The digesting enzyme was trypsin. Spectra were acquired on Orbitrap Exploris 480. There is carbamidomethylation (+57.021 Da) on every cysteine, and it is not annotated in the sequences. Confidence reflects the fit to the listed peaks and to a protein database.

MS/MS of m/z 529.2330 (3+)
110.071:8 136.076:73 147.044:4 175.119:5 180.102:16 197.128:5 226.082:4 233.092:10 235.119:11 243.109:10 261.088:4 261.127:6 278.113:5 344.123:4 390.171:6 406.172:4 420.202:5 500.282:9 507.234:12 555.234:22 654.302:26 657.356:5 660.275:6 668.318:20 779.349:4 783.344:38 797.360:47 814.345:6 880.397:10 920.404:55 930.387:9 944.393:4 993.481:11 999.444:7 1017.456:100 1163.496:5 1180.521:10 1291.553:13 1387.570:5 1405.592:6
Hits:
1. YNQYPHEFSGGMR (99%)
PTMs: none
Elemental formula: C70H96N20O21S
Monoisotopic mass: 1584.6780 Da
Matched intensity: 65%
Backbone bonds with an ion: 9 of 12
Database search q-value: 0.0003
Peaks accounted for:
H immonium: 110.071
Y immonium: 136.076
y1: 175.119
int(PH): 235.119
int(NQ): 243.109
b2-NH3: 261.088
b2: 278.113
b3: 406.172
y4: 420.202
y5: 507.234
y6: 654.302
y7: 783.344
y8: 920.404
y9-H2O: 999.444
y9: 1017.456
y10-NH3: 1163.496
y10: 1180.521
y11-NH3: 1291.553
y12-NH3: 1405.592